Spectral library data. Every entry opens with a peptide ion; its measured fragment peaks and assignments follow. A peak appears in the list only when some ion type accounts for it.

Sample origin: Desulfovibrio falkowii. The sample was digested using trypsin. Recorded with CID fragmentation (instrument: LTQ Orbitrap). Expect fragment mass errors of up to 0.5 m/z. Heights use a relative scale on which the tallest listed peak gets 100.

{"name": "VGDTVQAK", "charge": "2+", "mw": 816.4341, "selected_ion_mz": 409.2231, "MZ": [718.30, 400.23, 661.26, 546.31, 445.16, 156.92, 346.18, 671.20, 373.10, 700.41, 272.00, 471.98, 662.25, 719.43, 218.11, 454.14, 146.92, 653.15, 547.37, 446.32, 701.41], "I": [100, 90, 80, 24, 18, 16, 11, 9, 9, 8, 8, 7, 6, 6, 5, 5, 4, 3, 3, 2, 1], "ion": ["y7", "p-18^2+", "y6", "y5", "y4", "b2", "y3", "b7", "b4", "y7-18", "b3", "b5", "y6 M+1", "y7 M+1", "y2", "b5-18", "y1", "b7-18", "y5 M+1", "y4 M+1", "y7-18 M+1"]}
Assignment confidence: secure